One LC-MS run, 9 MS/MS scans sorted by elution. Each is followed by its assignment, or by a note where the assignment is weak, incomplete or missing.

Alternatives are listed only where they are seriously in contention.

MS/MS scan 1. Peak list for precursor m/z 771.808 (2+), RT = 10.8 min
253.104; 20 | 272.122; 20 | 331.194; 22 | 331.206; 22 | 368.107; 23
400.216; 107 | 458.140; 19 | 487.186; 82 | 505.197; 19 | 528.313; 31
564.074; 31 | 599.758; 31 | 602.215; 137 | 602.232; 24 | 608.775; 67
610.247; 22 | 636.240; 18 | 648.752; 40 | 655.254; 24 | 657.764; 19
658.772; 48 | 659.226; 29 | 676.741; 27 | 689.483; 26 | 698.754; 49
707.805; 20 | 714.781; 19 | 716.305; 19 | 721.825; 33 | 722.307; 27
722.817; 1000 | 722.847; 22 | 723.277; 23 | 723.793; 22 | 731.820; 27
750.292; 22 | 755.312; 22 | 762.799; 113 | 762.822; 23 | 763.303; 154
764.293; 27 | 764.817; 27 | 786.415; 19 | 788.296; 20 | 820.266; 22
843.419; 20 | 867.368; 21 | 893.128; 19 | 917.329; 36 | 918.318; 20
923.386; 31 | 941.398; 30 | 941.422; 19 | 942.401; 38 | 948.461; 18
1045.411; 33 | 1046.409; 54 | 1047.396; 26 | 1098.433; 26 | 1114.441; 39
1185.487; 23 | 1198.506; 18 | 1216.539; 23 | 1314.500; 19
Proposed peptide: PMEEDGEEKS[Phospho]PSK (95%)
Molecular formula: C59H96N15O29PS; Explained intensity: 68%; Protein: Interleukin enhancer-binding factor 3 (ILF3, Q12906); Taxon: Homo sapiens
Fragment assignments: y3 at 331.19, y8 at 941.40, y10 at 1185.49, y11 at 1314.50, y11^2 at 657.76, y12^2 at 723.28, b4 at 487.19, b5 at 602.22, b6 at 659.23, b8 at 917.33, b9 at 1045.41, b12^2 at 698.75, y4-H3PO4 at 400.22, y5-H3PO4 at 528.31, y8-H3PO4 at 843.42, y8-H2O at 923.39, y11-H3PO4 at 1216.54, y11-H3PO4^2 at 608.78, y11-H2O^2 at 648.75, b10-H3PO4 at 1114.44, prec-H3PO4^2 at 722.82, prec-H2O^2 at 762.80, prec-NH3^2 at 763.30

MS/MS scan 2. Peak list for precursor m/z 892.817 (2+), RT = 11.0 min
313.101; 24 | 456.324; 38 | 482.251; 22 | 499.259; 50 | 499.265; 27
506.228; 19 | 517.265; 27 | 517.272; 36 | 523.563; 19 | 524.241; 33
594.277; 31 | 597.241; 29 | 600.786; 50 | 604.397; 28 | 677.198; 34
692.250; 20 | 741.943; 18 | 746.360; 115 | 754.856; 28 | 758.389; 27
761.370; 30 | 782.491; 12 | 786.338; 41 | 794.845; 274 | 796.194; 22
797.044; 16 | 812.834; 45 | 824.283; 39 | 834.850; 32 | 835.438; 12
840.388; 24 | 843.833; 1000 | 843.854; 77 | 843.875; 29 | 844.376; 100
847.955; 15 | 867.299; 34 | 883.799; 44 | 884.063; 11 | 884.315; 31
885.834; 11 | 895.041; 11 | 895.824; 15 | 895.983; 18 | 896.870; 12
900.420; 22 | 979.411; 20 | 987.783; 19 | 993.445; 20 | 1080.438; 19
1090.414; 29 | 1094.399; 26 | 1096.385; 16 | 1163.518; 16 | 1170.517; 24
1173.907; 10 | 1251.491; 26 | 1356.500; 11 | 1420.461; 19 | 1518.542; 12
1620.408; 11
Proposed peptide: HEVSASTQS[Phospho]T[Phospho]PASS[Phospho]R (10%); alternatively HEVSASTQS[Phospho]T[Phospho]PAS[Phospho]SR (10%); alternatively HEVSAS[Phospho]TQST[Phospho]PASS[Phospho]R (5%); alternatively HEVSAS[Phospho]TQST[Phospho]PAS[Phospho]SR (5%)
The doubt is over which residue is modified.
Fragment assignments (best match): y5 at 597.24, y13 at 1518.54, y14^2 at 824.28, b5 at 524.24, b8 at 840.39, b12 at 1356.50, y5-H3PO4 at 499.27, b5-H2O at 506.23, b10-H3PO4 at 1090.41, prec-H3PO4^2 at 843.83, prec-H2O^2 at 883.80, prec-NH3^2 at 884.32

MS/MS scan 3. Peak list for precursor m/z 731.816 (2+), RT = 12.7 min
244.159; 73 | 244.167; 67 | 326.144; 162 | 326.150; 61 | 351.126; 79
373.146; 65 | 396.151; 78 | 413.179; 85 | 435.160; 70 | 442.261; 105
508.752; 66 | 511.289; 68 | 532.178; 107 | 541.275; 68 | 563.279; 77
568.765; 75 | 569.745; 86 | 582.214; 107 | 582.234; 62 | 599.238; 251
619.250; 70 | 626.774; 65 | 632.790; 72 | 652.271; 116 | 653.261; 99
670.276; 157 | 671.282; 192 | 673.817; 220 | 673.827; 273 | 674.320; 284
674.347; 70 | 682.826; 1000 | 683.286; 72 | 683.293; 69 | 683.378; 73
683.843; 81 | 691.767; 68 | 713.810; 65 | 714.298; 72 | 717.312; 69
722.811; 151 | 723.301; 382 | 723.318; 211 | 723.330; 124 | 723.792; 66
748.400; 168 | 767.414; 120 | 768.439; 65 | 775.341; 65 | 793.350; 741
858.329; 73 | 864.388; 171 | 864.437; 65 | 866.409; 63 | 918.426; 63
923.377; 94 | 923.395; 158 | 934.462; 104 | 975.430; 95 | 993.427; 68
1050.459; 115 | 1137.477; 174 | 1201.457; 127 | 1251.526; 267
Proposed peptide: PNNSGEAPSS[Phospho]PTPK (90%)
Molecular formula: C57H92N17O26P; Explained intensity: 58%; Protein: DNA ligase 3 (LIG3, P49916); Taxon: Homo sapiens
Fragment assignments: y2 at 244.17, y4 at 442.26, y7 at 793.35, y8 at 864.39, y9 at 993.43, y10 at 1050.46, y11 at 1137.48, y12 at 1251.53, y13^2 at 683.29, b3 at 326.14, b4 at 413.18, b6 at 599.24, b7 at 670.28, y5-H3PO4 at 511.29, y7-H2O at 775.34, y9-H2O at 975.43, b4-NH3 at 396.15, b6-NH3 at 582.21, b7-H2O at 652.27, b7-NH3 at 653.26, b10-H3PO4 at 923.38, b12-H2O at 1201.46, prec-H3PO4^2 at 682.83, prec-H2O^2 at 722.81, prec-NH3^2 at 723.30, internal NNSG at 373.15, prec-H2O^2+i at 723.32

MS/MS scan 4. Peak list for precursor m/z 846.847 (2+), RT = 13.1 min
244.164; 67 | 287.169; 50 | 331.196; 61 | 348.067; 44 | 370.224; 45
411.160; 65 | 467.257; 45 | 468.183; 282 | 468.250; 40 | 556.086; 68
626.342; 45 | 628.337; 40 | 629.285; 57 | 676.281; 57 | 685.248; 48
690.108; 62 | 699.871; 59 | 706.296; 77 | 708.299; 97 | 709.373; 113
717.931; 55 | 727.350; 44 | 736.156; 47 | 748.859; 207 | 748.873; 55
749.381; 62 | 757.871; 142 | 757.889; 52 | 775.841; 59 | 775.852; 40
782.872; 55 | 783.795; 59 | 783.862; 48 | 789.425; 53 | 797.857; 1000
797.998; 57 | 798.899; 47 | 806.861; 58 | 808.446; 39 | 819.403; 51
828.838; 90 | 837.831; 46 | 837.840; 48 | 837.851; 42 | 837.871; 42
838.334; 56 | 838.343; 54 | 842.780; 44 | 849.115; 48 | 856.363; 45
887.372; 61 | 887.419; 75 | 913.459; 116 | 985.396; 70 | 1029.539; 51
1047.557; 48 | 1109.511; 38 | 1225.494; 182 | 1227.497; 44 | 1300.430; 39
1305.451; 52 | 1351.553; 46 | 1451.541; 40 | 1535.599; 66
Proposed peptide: KGTT[Phospho]PPRS[Phospho]PEAS[Phospho]PK (45%)
Fragment assignments: y2 at 244.16, y3 at 411.16, y6 at 708.30, y10 at 1225.49, b3 at 287.17, b4 at 468.18, b8 at 985.40, b5-H3PO4 at 467.26, b8-H3PO4 at 887.42, b12-H3PO4 at 1351.55, b12-H3PO4^2 at 676.28, prec-H3PO4^2 at 797.86, prec-H2O^2 at 837.84, prec-NH3^2 at 838.33

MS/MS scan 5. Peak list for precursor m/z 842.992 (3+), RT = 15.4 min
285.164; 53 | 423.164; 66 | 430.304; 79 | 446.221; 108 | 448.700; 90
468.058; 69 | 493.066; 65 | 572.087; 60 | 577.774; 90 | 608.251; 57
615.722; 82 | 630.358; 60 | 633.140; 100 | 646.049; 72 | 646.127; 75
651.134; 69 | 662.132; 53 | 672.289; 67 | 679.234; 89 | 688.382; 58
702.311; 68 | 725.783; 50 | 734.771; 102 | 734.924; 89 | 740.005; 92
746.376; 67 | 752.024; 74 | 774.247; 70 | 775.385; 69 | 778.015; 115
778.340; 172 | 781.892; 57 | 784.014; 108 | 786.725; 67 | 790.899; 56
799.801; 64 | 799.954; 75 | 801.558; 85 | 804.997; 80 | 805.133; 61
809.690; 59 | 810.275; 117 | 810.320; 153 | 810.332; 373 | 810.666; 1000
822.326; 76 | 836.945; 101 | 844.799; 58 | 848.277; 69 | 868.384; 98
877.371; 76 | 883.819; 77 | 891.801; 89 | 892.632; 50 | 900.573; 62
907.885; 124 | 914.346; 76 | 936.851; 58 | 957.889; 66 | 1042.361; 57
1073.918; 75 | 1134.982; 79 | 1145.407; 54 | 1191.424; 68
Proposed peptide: RQRGS[Phospho]ET[Phospho]GS[Phospho]ETHESDLAPSDK (40%); alternatively RQRGS[Phospho]ETGS[Phospho]ET[Phospho]HESDLAPSDK (10%); alternatively RQRGS[Phospho]ET[Phospho]GSET[Phospho]HESDLAPSDK (5%)
The doubt is over which residue is modified.
Fragment assignments (best match): y4 at 446.22, b2 at 285.16, b13^2 at 848.28, b14^2 at 891.80, b7-H3PO4 at 877.37, b10-H3PO4^2 at 615.72, b12-H3PO4^2 at 734.77, prec-H3PO4^3 at 810.33, prec-H3PO4^3+i at 810.67

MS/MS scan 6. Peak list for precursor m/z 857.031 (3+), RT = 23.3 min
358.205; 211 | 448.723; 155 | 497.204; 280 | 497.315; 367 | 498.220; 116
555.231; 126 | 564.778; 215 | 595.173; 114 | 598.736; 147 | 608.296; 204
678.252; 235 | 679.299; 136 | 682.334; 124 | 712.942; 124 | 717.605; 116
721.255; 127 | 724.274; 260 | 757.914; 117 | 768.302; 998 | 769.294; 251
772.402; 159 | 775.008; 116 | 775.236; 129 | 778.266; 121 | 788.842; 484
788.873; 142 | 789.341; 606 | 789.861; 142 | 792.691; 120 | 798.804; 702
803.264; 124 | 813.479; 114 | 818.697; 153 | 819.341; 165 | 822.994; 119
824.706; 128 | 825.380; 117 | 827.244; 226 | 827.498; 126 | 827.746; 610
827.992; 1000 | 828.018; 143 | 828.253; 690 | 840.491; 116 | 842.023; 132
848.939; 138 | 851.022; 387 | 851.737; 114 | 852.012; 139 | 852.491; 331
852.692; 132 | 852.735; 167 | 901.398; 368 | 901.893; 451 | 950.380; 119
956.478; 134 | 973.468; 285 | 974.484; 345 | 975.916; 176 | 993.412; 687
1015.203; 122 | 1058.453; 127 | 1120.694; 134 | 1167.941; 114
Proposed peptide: KTQPSMVSNPGSC[Carbamidomethyl]SDPQPS[Phospho]PEMK (40%)
Fragment assignments: y6 at 768.30, y8 at 993.41, y8^2 at 497.20, y11^2 at 678.25, y14^2 at 798.80, b3 at 358.21, b7 at 772.40, b9 at 973.47, b15^2 at 788.84, b17^2 at 901.40, b13-NH3^2 at 679.30, prec-H2O^3 at 851.02, b15^2+i at 789.34, b17^2+i at 901.89

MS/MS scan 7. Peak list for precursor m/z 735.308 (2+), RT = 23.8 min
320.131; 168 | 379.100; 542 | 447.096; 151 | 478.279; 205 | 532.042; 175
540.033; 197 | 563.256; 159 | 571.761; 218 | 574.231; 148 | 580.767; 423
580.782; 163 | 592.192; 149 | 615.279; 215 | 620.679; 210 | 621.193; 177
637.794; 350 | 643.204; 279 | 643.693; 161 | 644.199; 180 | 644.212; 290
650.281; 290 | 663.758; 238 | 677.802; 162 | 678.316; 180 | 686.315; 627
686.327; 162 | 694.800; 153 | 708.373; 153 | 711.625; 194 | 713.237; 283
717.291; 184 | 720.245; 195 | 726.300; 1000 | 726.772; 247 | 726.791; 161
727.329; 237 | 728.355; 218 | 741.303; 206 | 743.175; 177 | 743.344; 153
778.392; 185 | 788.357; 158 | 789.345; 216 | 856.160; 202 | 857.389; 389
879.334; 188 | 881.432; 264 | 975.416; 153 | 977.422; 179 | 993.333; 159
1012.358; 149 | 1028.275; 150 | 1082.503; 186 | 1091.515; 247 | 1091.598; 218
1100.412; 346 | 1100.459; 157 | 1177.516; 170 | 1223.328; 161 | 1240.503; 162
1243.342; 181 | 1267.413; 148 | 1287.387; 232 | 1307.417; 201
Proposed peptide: PNS[Phospho]PDTANDGFVR (65%)
Fragment assignments: y4 at 478.28, y7 at 778.39, y10 at 1091.52, b3 at 379.10, y9-NH3 at 977.42, y11-H2O at 1240.50, y11-H3PO4^2 at 580.77, y12-H3PO4^2 at 637.79, prec-H3PO4^2 at 686.32, prec-H2O^2 at 726.30, prec-NH3^2 at 726.79

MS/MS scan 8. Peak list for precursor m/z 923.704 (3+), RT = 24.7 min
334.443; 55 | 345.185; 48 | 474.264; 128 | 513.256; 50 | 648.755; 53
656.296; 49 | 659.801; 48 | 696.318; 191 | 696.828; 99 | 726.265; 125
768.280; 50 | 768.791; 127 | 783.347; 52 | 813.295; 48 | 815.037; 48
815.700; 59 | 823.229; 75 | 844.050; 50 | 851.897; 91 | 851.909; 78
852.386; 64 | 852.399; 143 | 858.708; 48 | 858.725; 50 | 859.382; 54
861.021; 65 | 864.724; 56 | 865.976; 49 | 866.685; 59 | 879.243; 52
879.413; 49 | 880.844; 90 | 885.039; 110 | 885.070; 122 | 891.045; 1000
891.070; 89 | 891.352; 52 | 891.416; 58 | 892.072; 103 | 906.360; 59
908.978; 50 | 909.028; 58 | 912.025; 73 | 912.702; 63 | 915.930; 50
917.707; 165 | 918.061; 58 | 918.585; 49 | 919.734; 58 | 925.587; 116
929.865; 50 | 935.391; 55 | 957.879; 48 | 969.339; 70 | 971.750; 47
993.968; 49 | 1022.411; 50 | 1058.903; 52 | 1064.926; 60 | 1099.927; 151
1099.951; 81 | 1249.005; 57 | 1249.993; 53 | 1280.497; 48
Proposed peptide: TRS[Phospho]WDSSS[Phospho]PVDRPEPEAAS[Phospho]PTTR (75%); alternatively T[Phospho]RSWDSSS[Phospho]PVDRPEPEAAS[Phospho]PTTR (15%)
The doubt is over which residue is modified.
Protein: Zinc finger C3HC-type protein 1 (ZC3HC1, Q86WB0); Taxon: Homo sapiens
Fragment assignments (best match): y4 at 474.26, y7 at 783.35, y12^2 at 696.32, y15^2 at 851.90, y16^2 at 935.39, y18^2 at 1022.41, b5 at 726.27, b6 at 813.30, b14^2 at 880.84, b18^2 at 1064.93, b4-H3PO4 at 513.26, b8-H3PO4 at 969.34, b11-H3PO4 at 1280.50, b22-H3PO4^2 at 1249.01, prec-H3PO4^3 at 891.05, prec-H2O^3 at 917.71, y15^2+i at 852.40

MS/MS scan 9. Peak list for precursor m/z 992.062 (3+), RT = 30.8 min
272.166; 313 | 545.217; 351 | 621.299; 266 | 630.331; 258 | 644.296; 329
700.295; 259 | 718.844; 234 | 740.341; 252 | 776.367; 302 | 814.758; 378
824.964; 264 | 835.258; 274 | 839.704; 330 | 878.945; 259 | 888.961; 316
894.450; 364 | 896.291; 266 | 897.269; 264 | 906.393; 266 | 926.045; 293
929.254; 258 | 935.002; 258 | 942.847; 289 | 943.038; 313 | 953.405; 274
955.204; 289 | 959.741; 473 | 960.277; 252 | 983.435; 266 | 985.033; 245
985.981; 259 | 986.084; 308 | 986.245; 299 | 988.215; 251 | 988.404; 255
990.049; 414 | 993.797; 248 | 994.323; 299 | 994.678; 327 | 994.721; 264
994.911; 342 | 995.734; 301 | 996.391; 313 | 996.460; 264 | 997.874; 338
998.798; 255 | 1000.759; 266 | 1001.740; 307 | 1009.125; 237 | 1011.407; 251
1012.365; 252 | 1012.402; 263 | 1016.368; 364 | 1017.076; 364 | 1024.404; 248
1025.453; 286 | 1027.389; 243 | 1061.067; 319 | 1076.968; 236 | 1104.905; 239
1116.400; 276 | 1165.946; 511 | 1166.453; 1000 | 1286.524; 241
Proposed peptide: none found

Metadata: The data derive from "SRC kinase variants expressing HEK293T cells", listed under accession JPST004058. The sample originates from Homo sapiens. The peptides result from digestion with trypsin.